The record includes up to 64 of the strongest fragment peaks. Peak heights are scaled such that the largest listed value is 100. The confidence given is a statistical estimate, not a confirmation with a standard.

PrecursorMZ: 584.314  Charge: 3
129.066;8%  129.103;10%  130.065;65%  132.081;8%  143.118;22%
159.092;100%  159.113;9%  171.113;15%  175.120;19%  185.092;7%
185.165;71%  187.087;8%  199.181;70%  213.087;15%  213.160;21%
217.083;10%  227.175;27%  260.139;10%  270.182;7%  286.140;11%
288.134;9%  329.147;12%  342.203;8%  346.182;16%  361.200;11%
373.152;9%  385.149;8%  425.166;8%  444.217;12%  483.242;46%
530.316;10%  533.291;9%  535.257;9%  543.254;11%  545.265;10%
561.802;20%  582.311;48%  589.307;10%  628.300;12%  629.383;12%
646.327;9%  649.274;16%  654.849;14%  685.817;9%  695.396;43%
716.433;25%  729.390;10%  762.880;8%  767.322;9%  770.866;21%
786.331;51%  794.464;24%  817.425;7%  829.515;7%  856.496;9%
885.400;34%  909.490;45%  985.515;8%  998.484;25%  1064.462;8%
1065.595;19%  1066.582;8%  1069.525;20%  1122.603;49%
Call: ILDTWGGVDVIVHNGR
Probability correct: 99%
Modifications: none
Intensity explained: 54%
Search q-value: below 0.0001
Taxon: Frankia alni
Measured neutral mass: 1749.920 Da
Peak identities:
* 159.092 = immonium W
* 175.120 = y_1
* 185.165 = internal-VI-CO
* 199.181 = a_2
* 213.160 = internal-VI
* 217.083 = internal-DT
* 227.175 = b_2
* 260.139 = internal-TW-CO
* 288.134 = internal-TW
* 329.147 = internal-GGVD
* 342.203 = b_3
* 346.182 = y_3
* 483.242 = y_4
* 533.291 = y_10(2+)
* 561.802 = y_11(2+)
* 582.311 = y_5
* 646.327 = y_12-NH3(2+)
* 654.849 = y_12(2+)
* 695.396 = y_6
* 762.880 = y_14(2+)
* 794.464 = y_7
* 909.490 = y_8
* 1122.603 = y_11

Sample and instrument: The sample comes from Frankia alni ACN14a. Conditions of this sample: strain: ACN14a. Cleaved with trypsin. Instrument for these spectra: Q Exactive.